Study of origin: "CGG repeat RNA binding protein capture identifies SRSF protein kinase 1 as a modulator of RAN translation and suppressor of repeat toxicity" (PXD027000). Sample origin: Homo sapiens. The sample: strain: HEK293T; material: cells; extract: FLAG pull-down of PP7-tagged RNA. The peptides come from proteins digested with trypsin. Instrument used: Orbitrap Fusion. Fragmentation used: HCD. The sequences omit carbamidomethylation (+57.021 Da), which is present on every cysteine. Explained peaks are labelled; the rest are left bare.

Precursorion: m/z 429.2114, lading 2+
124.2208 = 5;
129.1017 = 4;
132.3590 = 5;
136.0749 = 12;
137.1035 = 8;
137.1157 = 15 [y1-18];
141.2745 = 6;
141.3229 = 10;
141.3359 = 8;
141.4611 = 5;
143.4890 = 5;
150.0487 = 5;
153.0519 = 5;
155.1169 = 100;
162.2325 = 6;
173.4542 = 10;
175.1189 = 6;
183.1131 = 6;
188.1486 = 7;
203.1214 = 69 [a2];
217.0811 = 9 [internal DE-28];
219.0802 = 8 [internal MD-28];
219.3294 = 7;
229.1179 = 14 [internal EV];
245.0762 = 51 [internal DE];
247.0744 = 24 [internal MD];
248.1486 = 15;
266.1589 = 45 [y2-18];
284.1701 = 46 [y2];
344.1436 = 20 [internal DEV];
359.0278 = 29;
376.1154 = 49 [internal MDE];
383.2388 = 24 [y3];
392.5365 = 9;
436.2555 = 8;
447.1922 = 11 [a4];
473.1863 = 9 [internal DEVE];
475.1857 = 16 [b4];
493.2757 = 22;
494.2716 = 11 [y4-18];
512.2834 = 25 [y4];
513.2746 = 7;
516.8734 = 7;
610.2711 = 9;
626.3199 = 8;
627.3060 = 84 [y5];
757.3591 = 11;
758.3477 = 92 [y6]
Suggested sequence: VMDEVEK[Label:13C(6)15N(2)]
Reliability: 99%
Modifications: a heavy SILAC label on K7 | Theoretical neutral mass: 856.4092 Da | Matched intensity: 64% | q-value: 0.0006 | Species: Homo sapiens | Precursor neutral mass: 856.408 Da | Stretches of unproven order: E6-K7